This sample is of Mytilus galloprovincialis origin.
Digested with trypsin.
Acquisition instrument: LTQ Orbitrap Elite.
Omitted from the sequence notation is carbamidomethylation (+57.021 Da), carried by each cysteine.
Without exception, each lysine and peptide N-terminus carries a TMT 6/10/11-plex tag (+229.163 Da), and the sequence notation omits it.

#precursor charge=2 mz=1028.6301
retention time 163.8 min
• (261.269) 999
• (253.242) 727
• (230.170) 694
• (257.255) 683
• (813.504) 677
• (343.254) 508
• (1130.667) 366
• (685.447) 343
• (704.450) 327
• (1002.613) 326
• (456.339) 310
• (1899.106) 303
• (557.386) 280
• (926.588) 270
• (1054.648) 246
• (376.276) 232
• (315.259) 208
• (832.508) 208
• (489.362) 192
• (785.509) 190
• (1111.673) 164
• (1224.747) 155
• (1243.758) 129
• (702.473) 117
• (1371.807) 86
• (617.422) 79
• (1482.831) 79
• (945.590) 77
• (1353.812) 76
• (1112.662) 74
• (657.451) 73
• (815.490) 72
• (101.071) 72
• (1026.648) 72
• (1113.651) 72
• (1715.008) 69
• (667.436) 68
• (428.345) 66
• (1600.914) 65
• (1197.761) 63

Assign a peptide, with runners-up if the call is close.
LLTQQIQGLQSQLK [0.99]

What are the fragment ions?
230.170,whole tag
813.504,b5
343.254,b1
1130.667,y8
685.447,b4
704.450,y4
1002.613,y7
456.339,b2
557.386,b3
926.588,b6
1054.648,b7
376.276,y1
315.259,a1
832.508,y5
489.362,y2
785.509,a5
1111.673,b8
1224.747,b9
1243.758,y9
1371.807,y10
617.422,y3
945.590,y6
1353.812,y10-H2O
1112.662,y8-H2O
657.451,a4
815.490,y5-NH3
101.071,imm(Q)
1026.648,a7
1113.651,y8-NH3
667.436,b4-H2O
428.345,a2
1600.914,y12

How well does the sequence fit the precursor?
m/z calculated: 1028.6302. Resulting error: -0.1 ppm.